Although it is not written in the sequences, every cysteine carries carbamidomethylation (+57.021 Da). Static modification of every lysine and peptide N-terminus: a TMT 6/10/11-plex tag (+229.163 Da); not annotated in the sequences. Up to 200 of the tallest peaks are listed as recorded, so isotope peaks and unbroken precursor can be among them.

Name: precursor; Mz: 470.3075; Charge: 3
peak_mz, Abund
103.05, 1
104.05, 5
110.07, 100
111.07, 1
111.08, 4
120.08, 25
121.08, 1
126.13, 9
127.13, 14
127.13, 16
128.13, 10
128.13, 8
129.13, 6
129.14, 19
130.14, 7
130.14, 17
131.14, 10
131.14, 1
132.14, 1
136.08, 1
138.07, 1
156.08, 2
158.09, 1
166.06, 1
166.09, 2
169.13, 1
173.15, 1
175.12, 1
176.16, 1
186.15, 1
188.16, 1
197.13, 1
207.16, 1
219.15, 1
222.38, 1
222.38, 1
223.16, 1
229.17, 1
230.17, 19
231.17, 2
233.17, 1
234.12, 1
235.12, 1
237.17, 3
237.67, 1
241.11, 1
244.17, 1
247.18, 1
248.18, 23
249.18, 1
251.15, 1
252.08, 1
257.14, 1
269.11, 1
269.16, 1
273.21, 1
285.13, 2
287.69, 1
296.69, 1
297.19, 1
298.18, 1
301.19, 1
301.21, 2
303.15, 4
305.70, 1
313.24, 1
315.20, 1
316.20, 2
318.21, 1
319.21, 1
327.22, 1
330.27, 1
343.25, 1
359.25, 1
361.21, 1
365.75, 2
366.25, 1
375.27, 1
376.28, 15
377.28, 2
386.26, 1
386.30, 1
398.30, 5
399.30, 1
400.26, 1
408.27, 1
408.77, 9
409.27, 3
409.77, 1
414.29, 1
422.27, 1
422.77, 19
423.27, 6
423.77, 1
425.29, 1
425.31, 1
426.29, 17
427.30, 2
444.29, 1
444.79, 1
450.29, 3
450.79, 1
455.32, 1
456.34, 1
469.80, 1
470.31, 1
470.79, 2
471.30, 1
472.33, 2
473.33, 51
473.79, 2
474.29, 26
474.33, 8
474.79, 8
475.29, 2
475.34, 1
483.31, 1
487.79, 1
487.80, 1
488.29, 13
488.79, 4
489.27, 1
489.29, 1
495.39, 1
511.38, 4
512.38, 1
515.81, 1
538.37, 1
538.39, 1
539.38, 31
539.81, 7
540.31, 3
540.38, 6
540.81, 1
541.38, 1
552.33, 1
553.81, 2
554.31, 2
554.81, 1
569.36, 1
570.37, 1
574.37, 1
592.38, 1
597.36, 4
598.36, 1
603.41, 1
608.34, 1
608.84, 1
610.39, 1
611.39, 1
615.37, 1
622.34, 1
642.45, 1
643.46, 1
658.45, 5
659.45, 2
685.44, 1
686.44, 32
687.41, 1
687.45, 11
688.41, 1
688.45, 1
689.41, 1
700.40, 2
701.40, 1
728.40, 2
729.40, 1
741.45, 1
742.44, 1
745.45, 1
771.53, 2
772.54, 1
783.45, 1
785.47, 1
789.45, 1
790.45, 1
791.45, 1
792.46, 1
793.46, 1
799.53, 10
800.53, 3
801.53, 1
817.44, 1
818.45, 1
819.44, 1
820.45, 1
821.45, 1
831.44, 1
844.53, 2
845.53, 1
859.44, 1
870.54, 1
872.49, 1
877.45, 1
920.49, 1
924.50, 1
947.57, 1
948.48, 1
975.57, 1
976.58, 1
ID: PVIFLHPK (99%)
Mods: only the fixed ones
Molecular formula: C64[13C]8H115N13[15N]2O13
Calculated monoisotopic mass: 1407.9008 Da
Bonds covered: 7 of 7
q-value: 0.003
Source protein: Methylmalonyl-CoA epimerase, mitochondrial (Mcee, Q9D1I5)
Location: 159-166
Species: Mus musculus
Residues the ladder does not order: none
Peak identities:
imm H	110.07
y2	473.33
b4	686.44
b3	539.38
imm F	120.08
whole tag	230.17
reporter	129.14
reporter	130.14
b2	426.29
reporter	127.13
y1	376.28
reporter	127.13
b4 isotope	687.45
reporter	128.13
reporter	131.14
b5	799.53
reporter	126.13
reporter	128.13
y2 isotope	474.33
reporter	130.14
b3 isotope	540.38
reporter	129.13
a2	398.30
a4	658.45
a3	511.38
imm H isotope	111.08
y2++	237.17
b5 isotope	800.53
a5	771.53
b2 isotope	427.30
y1 isotope	377.28
a4 isotope	659.45
whole tag isotope	231.17
b4 2nd isotope	688.45
imm F isotope	121.08
y3	610.39
int HP	235.12
a5 isotope	772.54
int LH	251.15
y3++	305.70
y2 2nd isotope	475.34
a3 isotope	512.38
int LH-CO	223.16
b5 2nd isotope	801.53
b3 2nd isotope	541.38
y3-H2O	592.38
a2 isotope	399.30
reporter	131.14
y2++ isotope	237.67
y2-H2O	455.32
precursor+++	470.31
y1-NH3	359.25
y3 isotope	611.39
y5	870.54
reporter isotope	132.14
b1	327.22

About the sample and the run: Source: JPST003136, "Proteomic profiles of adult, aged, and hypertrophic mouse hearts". Sample from Mus musculus. The sample: strain: C57BL/6J; material: heart left ventricle. Protease for the digest: trypsin. The measurements used Q Exactive as the mass spectrometer and HCD for fragmentation.